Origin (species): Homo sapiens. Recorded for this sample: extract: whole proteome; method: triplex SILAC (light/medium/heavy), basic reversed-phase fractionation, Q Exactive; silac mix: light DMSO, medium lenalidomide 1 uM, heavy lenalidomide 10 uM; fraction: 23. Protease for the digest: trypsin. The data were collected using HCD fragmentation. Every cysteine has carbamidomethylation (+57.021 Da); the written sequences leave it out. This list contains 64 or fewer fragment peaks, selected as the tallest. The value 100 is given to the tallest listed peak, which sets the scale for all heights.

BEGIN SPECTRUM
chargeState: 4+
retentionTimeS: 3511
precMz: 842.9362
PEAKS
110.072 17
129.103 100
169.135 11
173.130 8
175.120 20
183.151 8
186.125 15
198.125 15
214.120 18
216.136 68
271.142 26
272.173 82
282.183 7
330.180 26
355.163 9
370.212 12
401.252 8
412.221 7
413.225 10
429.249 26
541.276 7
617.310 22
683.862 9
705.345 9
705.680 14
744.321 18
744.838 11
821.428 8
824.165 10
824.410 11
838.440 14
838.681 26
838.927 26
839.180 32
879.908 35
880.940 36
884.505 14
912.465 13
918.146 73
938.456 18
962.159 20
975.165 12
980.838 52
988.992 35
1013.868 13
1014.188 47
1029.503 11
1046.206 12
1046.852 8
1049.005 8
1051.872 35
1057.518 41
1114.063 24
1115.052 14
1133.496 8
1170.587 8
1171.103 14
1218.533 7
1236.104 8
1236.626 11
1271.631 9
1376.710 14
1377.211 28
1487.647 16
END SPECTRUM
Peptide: SKNVGMPIAMLLHTDGAHERPGGDATVTISHR [90%]
Chemical formula: C142H234N46O45S2; Error: +8.3 ppm; Intensity explained: 63%; Bond coverage: 15 of 31; Protein match: Bifunctional methylenetetrahydrofolate dehydrogenase/cyclohydrolase, mitochondrial (MTHFD2, P13995); Residues: 202-233; Residues whose order the peaks leave open: S1-K2, G5-M6, P7-I8, G16-E19, R20-D24, A25-H31
Ion assignments:
immonium H	110.072
y1	175.120
internal NV-CO	186.125
b2-H2O	198.125
internal NV	214.120
b2	216.136
internal NVG	271.142
internal PIA	282.183
b3	330.180
a4	401.252
b4-NH3	412.221
internal MPIA	413.225
b4	429.249
b6	617.310
y13^2	683.862
y20^3	705.345
y20^3 isotope	705.680
y23^3	824.410
p-H2O^4	838.440
p-NH3^4	838.681
p-NH3^4 isotope	838.927
p-NH3^4 2nd isotope	839.180
y17^2	880.940
y8	884.505
y26^3	918.146
y18^2	938.456
y28^3	980.838
y19^2	988.992
y29^3	1013.868
b10	1029.503
y20-NH3^2	1049.005
y30^3	1051.872
y20^2	1057.518
y21^2	1114.063
y22^2	1170.587
y23^2	1236.104
y24^2	1271.631
y26^2	1376.710
y26^2 isotope	1377.211